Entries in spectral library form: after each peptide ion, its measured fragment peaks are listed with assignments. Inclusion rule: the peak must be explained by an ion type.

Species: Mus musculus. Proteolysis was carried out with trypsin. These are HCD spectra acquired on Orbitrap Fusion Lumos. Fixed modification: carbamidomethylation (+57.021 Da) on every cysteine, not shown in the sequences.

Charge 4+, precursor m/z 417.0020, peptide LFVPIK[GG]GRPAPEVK
147.1128	640	y1
233.1658	999	a2
246.1815	645	y2
261.1613	836	b2
435.9279	634	y11^3+
494.2654	314	internal PAPEV
548.3218	445	y9^2+
604.8631	407	y10^2+
640.3754	257	y6
653.3930	788	y11^2+
Match confidence: very high

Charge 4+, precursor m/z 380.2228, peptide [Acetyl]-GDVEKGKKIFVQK
129.1016	999	y1-H2O
130.0859	260	y1-NH3
147.1123	332	y1
257.1601	218	y2-H2O
258.1440	360	y2-NH3
261.1570	124	y4^2+
275.1699	187	y2
374.2372	186	y3
435.2751	200	y11^3+
473.6164	222	y12^3+
474.2985	164	y8^2+
499.2927	119	b9^2+
521.3099	439	y4
538.3553	254	y9^2+
593.8692	170	y10-H2O^2+
594.3666	179	y10-NH3^2+
602.8748	288	y10^2+
634.3893	232	y5
930.5732	134	y8-NH3
947.6076	103	y8
Match confidence: very high

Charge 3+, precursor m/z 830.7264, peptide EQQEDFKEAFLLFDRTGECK
240.0981	582	b2-H2O
241.0805	155	b2-NH3
258.1083	360	b2
307.1431	479	y2
368.1550	298	b3-H2O
373.1338	127	internal QED
375.6820	185	y6^2+
563.2733	147	y9^2+
612.2253	153	b5-H2O
619.8163	104	y10^2+
728.8677	118	y12^2+
750.3544	242	y6
793.3871	215	y13^2+
824.7156	567	precursor-H2O^3+
825.0486	988	precursor-NH3^3+
857.4362	176	y14^2+
857.9376	214	y14^2+ iso1
865.3844	300	y7
930.9778	315	y15^2+
931.4725	399	y15^2+ iso1
988.4801	311	y16^2+
994.4448	102	y8-H2O
995.4374	166	y8-NH3
1012.4537	999	y8
1016.4319	102	b8-H2O
1043.9833	128	y17-H2O^2+
1044.4865	236	y17-NH3^2+
1052.9928	268	y17^2+
1083.5051	98	b18-H2O^2+
1087.4668	165	b9-H2O
1092.5103	89	b18^2+
1108.5173	543	y9-NH3
1117.0303	281	y18^2+
1125.5287	788	y9
1238.6165	419	y10
1385.6906	250	y11
1456.7324	213	y12
1585.7578	206	y13
Match confidence: very high

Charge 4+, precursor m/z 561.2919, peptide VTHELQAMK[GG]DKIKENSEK
173.1284	234	a2
201.1228	123	b2
239.1136	227	internal TH
267.1080	156	internal HE
320.1732	102	b3-H2O
338.1843	139	b3
354.6847	105	b6^2+
467.2243	271	b4
488.2753	168	y8^2+
488.5897	134	y11^3+
511.2640	562	y16^4+
511.5151	377	y16^4+ iso1
536.5251	209	y17^4+
536.7797	274	y9-H2O^2+
545.7888	192	y9^2+
552.3091	104	a5
556.7917	134	precursor-H2O^4+
557.0410	219	precursor-NH3^4+
557.2883	222	precursor-NH3^4+ iso1
580.3076	297	b5
606.2712	236	y5
666.8570	507	y10^2+
681.3518	851	y16^3+
708.3648	144	b6
715.0363	511	y17^3+
732.3813	709	y11^2+
734.3630	283	y6
767.8963	999	y12^2+
779.4011	321	b7
823.4161	135	y13-NH3^2+
847.4566	167	y7
888.4720	150	y14^2+
944.4808	132	y15-NH3^2+
952.9889	182	y15^2+
Match confidence: very high